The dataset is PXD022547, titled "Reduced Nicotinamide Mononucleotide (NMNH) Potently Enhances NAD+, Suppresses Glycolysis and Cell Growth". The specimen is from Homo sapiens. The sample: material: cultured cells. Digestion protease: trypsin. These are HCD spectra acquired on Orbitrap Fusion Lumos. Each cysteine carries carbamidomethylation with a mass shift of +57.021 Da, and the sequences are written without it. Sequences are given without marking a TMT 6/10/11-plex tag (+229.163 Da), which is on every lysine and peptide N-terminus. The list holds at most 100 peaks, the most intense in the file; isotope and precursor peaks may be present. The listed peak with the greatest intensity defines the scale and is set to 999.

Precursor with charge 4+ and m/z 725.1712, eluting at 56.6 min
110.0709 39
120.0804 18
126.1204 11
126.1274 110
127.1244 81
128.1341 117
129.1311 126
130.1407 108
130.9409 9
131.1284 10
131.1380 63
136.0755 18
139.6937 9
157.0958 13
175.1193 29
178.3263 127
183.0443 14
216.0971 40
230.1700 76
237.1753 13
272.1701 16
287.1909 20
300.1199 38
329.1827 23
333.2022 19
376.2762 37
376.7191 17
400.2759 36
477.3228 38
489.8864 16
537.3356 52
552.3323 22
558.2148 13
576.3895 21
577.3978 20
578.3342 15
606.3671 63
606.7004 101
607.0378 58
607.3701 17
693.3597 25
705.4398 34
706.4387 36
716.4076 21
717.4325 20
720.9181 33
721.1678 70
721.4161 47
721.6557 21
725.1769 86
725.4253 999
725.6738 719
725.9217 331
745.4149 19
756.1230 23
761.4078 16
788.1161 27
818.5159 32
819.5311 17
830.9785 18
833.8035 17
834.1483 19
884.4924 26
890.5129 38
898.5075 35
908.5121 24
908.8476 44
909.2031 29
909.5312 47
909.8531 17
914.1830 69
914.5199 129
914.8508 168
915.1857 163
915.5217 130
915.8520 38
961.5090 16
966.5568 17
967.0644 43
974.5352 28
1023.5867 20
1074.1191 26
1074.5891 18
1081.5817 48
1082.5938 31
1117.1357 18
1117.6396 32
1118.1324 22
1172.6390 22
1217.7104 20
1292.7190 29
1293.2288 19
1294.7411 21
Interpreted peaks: 110.0709 imm H, 126.1204 tag reporter, 126.1274 tag reporter, 127.1244 tag reporter, 128.1341 tag reporter, 129.1311 tag reporter, 130.1407 tag reporter, 131.1380 tag reporter, 175.1193 y1, 230.1700 intact tag, 287.1909 b1, 333.2022 b4++, 376.7191 b5++, 400.2759 b2, 537.3356 b3, 552.3323 y7++, 606.3671 y11+++, 606.7004 y11+++ isotope, 607.0378 y11+++ 2nd isotope, 607.3701 y11+++ 3rd isotope, 720.9181 p-NH3++++, 721.1678 p-NH3++++ isotope, 721.4161 p-NH3++++ 2nd isotope, 908.5121 b18+++, 908.8476 b18+++ isotope, 966.5568 b7, 1081.5817 b8, 1082.5938 b8 isotope, 1117.1357 y15++, 1117.6396 y15++ isotope, 1118.1324 y15++ 2nd isotope
Sequences that fit: {"GIHQSTIDLKNELKQCIGR": "almost certain, 99%"}
Formula: C117[13C]12H220N33[15N]3O36S; Monoisotopic mass: 2896.6525 Da; Mass error: +1.1 ppm; Backbone bonds with an ion: 9 of 18; Measured neutral mass: 2896.656 Da; Order not shown by the fragments: T6-I7, L9-E12, L13-G18